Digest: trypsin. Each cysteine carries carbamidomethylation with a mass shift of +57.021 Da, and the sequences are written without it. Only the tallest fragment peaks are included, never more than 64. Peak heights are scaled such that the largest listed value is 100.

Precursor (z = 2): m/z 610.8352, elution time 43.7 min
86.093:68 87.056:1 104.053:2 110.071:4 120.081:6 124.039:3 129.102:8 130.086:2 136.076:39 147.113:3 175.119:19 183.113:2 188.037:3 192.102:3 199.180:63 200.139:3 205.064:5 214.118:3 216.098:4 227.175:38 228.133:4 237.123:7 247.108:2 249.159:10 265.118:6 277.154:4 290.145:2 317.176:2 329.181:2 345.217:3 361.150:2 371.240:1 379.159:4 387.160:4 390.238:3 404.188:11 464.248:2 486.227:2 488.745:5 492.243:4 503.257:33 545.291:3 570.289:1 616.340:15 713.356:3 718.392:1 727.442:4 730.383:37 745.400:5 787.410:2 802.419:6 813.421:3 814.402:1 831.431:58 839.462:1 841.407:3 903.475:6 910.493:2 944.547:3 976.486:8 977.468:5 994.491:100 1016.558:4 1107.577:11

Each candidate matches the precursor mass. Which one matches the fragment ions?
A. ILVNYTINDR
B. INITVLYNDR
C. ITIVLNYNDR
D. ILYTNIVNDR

D, i.e. ILYTNIVNDR. The counts of b and y ions that match are 6 for A, 5 for B, 4 for C and 11 for D.

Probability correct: 0.99
Explained peaks: 87.056 Imm-N, 136.076 Imm-Y, 175.119 y1, 199.180 a2, 200.139 internal NI-CO, 214.118 internal VN, 216.098 internal TN, 227.175 b2, 228.133 internal NI, 237.123 internal YT-CO, 247.108 internal YT-H2O, 249.159 internal LY-CO, 265.118 internal YT, 277.154 internal LY, 290.145 y2, 329.181 internal TNI, 361.150 internal YTN-H2O, 379.159 internal YTN, 387.160 y3-NH3, 390.238 b3, 404.188 y3, 486.227 y4-NH3, 488.745 y8-H2O 2+, 492.243 internal LYTN, 503.257 y4, 545.291 y9-H2O 2+, 616.340 y5, 713.356 y6-NH3, 730.383 y6, 813.421 y7-H2O, 814.402 y7-NH3, 831.431 y7, 976.486 y8-H2O, 977.468 y8-NH3, 994.491 y8, 1107.577 y9
Another precursor seems to contribute: GM(+15.99)LTGPVTCLR, 2+, precursor 610.81. Ions: 205.064 b2, 745.400 y6, 802.419 y7, 903.475 y8, 1016.558 y9